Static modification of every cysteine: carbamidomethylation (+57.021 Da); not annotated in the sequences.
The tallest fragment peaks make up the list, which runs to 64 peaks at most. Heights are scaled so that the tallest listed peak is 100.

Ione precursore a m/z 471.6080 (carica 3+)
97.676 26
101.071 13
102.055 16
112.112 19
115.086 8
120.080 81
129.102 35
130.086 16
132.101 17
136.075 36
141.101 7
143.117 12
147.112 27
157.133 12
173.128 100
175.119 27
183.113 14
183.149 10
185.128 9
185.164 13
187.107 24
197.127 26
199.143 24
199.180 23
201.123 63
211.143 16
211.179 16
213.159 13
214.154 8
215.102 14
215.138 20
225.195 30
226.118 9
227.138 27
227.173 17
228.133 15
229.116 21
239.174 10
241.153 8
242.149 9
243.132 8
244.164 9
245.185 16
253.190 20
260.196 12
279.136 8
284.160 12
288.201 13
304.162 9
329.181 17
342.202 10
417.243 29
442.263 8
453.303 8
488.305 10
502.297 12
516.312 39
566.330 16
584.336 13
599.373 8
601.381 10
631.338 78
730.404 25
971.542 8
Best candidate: TVQIAAVVDVIRE
Match confidence: high, 99%
Other candidates: none
Mods: none
Chemical formula: C62H109N17O20
Monoisotopic mass: 1411.8035 Da
Share of listed intensity explained: 35%
Bonds covered: 9 of 12
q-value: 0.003
Source protein: Prolactin-inducible protein (PIP, P12273)
Species: Homo sapiens
Precursor neutral mass: 1411.802 Da
Ions assigned: 304.162 -> y(2), 417.243 -> y(3), 516.312 -> y(4), 631.338 -> y(5), 730.404 -> y(6), 971.542 -> y(9), 201.123 -> b(2), 329.181 -> b(3), 442.263 -> b(4), 584.336 -> b(6), 183.113 -> b(2)-H2O, 566.330 -> b(6)-H2O, 173.128 -> a(2), 242.149 -> int(AAV), 101.071 -> Imm-Q, 102.055 -> Imm-E

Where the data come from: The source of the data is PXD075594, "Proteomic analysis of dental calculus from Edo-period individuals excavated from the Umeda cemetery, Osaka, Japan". The material is from Homo sapiens. The sample: material: dental calculus (archaeological). Proteolysis was carried out with trypsin. Fragment spectra were generated by HCD and measured on Q Exactive Plus.